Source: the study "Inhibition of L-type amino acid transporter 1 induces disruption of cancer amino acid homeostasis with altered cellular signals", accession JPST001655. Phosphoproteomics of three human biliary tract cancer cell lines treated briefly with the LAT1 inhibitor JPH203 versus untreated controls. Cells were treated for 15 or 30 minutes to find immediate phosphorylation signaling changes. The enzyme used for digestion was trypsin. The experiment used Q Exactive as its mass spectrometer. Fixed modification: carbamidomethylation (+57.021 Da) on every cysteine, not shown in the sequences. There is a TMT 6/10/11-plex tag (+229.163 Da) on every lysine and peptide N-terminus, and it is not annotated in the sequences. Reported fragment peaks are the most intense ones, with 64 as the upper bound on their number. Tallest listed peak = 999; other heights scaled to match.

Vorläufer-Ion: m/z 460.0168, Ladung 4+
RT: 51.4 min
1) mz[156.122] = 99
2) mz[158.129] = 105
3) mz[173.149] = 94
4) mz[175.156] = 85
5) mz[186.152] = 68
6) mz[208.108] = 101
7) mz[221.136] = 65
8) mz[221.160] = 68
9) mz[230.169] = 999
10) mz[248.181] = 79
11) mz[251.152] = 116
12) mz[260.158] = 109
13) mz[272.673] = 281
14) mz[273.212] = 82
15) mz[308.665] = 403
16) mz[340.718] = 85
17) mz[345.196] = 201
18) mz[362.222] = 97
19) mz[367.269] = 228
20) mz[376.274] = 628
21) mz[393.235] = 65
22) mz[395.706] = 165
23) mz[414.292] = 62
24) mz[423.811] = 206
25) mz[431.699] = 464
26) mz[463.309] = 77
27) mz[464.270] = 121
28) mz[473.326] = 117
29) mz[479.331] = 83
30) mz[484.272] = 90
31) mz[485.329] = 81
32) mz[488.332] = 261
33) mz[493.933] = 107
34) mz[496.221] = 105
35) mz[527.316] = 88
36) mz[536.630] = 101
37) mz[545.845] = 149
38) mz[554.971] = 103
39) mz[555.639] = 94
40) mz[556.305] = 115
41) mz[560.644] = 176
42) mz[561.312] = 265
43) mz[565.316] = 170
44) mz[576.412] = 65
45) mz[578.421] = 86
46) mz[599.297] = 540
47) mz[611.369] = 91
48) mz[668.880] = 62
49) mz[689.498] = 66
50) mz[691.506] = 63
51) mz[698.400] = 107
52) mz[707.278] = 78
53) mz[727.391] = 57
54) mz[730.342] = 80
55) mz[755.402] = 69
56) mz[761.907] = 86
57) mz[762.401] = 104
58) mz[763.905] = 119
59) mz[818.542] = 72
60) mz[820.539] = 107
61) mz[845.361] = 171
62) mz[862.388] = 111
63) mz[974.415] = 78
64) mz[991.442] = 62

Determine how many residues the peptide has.
9 residues in total.

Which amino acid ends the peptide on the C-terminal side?
It is lysine (K).

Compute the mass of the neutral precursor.
1836.038 Da, which is the difference m/z − 1.00728 multiplied by 4.

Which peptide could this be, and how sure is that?
DRDMDELKK, 99%

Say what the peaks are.
m/z 376.274: y1
m/z 367.269: y2++
m/z 423.811: y3++
m/z 488.332: y4++
m/z 545.845: y5++
m/z 611.369: y6++
m/z 668.880: y7++
m/z 345.196: b1
m/z 251.152: b2++
m/z 308.665: b3++
m/z 862.388: b5
m/z 431.699: b5++
m/z 496.221: b6++
m/z 479.331: y4-H2O++
m/z 484.272: b2-NH3
m/z 599.297: b3-NH3
m/z 730.342: b4-NH3
m/z 845.361: b5-NH3
m/z 230.169: intact tag

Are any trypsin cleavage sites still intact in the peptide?
The sequence shows 2: after R2 and K8.

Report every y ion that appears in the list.
y1, y2, y3, y4, y5, y6 and y7.

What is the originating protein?
Sodium/potassium-transporting ATPase subunit alpha-1 (ATP1A1, P05023), residues 29 to 37.

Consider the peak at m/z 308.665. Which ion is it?
The peak at m/z 308.665 is the ion b3++, which here means the first 3 residues (DRD), charge 2+.